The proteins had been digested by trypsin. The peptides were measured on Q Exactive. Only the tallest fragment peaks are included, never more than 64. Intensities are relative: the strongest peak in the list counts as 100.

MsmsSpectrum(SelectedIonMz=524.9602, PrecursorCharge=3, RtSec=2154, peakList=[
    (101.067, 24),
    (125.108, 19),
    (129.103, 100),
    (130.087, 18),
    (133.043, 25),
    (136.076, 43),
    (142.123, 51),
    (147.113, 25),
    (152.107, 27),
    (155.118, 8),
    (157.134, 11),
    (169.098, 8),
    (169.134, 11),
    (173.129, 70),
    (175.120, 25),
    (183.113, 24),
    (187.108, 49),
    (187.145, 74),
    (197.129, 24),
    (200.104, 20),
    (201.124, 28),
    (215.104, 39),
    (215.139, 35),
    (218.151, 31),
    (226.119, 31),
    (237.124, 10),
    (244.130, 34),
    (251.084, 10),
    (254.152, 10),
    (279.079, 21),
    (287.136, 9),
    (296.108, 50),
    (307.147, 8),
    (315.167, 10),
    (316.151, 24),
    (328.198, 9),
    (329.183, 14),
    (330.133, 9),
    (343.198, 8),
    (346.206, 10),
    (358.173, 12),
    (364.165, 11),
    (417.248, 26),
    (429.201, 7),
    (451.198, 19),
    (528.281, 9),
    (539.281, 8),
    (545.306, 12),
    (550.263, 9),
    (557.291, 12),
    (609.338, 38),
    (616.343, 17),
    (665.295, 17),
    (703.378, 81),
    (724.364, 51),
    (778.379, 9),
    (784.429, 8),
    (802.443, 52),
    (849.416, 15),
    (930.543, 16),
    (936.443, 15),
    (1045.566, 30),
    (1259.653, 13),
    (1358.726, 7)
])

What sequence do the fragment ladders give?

The uncharged mass of the precursor at m/z 524.9602 (3+) is 1571.859 Da.

y ladder, starting at 19.018 for water plus a proton, read from the C-terminus:
y1 147.113: +128.095 = K
y2 218.151: +71.038 = A
y3 346.206: +128.055 = Q
y4 417.248: +71.042 = A
y5 545.306: +128.058 = Q
y6 616.343: +71.037 = A
y7 703.378: +87.035 = S
y8 802.443: +99.065 = V
y9 930.543: +128.100 = K
y10 1045.566: +115.023 = D
y12 1259.653: +214.087 = a gap that could be D + V
y13 1358.726: +99.073 = V
Intact peptide (MH+) less the final y ion: 214.14 = a gap that could be L/I + T

So far the sequence reads [gap 214.14]V[gap 214.087]DKVSAQAQAK, with masses in place of the unread parts.

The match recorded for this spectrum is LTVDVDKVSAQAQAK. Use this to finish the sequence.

LT accounts for the 214.14 gap (calc. 214.132).
DV accounts for the 214.087 gap (calc. 214.095).
Whole peptide: calculated 1571.852 Da, measured 1571.859.

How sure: 0.99
Fragment matches:
y1 +K 147.11
y2 +A 218.15
y3 +Q 346.21
y4 +A 417.25
y5 +Q 545.31
y6 +A 616.34
y7 +S 703.38
y8 +V 802.44
y9 +K 930.54
y10 +D 1045.57
y12 +DV 1259.65
y13 +V 1358.73
b2 +LT 215.14
y1-H2O 129.10
y1-NH3 130.09
y2-NH3 201.12
y2-NH3²⁺ 101.07
y3-H2O 328.20
y3-NH3 329.18
y5-NH3 528.28
y8-H2O 784.43
b2-H2O 197.13
a2 187.15
internal SAQ 287.14
internal TVD 316.15
internal VDK 343.20
internal SAQA 358.17
internal VDVD 429.20